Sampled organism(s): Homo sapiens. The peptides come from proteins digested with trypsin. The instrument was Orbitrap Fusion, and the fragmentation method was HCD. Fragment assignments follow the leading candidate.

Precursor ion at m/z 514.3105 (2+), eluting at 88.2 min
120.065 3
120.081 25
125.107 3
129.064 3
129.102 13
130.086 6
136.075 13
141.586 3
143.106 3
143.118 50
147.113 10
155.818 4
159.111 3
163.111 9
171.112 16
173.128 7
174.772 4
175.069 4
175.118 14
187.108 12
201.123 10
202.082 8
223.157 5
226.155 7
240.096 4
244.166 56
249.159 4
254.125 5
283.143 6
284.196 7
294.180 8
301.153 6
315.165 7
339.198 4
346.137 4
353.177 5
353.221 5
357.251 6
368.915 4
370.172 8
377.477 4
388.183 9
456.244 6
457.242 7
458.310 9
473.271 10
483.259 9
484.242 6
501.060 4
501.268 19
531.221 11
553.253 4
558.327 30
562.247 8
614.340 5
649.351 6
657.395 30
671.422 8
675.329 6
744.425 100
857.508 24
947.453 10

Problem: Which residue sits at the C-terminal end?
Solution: Lysine, K.

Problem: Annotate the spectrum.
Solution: 147.113 -> y1, 244.166 -> y2, 357.251 -> y3, 558.327 -> y5, 657.395 -> y6, 744.425 -> y7, 857.508 -> y8, 171.112 -> b2, 284.196 -> b3, 129.102 -> y1-H2O, 130.086 -> y1-NH3, 226.155 -> y2-H2O, 353.221 -> b4-H2O, 143.118 -> a2, 159.111 -> int(SV-CO), 173.128 -> int(IS-CO), 187.108 -> int(SV), 201.123 -> int(IS), 202.082 -> int(SN), 301.153 -> int(VSN), 315.165 -> int(SNL), 388.183 -> int(SVSN)

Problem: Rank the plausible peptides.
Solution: GLISVSNLPK
How sure: 99%

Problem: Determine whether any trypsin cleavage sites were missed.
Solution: Missed cleavages: none.

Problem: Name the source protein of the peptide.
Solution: Acidic leucine-rich nuclear phosphoprotein 32 family member B (ANP32B, Q92688), residues 53 to 62.

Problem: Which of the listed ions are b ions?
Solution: b2 and b3.

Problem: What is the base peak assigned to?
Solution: Identity of m/z 744.425: y7 - the last 7 residues (SVSNLPK), charge 1+.